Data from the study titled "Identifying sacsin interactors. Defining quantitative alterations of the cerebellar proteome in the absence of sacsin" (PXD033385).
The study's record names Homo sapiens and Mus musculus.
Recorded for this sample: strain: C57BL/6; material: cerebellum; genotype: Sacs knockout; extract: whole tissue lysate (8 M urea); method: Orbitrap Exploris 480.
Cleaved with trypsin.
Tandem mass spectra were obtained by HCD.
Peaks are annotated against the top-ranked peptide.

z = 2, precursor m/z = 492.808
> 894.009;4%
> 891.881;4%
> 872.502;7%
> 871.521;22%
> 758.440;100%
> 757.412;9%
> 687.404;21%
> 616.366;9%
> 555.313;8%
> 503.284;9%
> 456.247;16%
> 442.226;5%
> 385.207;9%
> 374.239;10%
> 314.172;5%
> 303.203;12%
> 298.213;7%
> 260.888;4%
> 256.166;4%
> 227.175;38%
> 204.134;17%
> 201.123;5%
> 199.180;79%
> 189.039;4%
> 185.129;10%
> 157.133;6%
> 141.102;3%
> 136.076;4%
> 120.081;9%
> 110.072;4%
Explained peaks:
| m/z | ion |
|---|---|
| 204.134 | y2+ |
| 303.203 | y3+ |
| 374.239 | y4+ |
| 503.284 | y5+ |
| 616.366 | y6+ |
| 687.404 | y7+ |
| 758.440 | y8+ |
| 871.521 | y9+ |
| 227.175 | b2+ |
| 298.213 | b3+ |
| 199.180 | a2+ |
| 157.133 | LA-CO internal |
| 185.129 | LA internal |
| 256.166 | LAA internal |
| 314.172 | ALE internal |
| 385.207 | AALE internal |
First choice: ILAALEAVGK
Confidence in the match: 0.99
Modified residues: none; Elemental formula: C45H81N11O13; Cleavages seen: 8 of 9; Order not shown by the fragments: G9-K10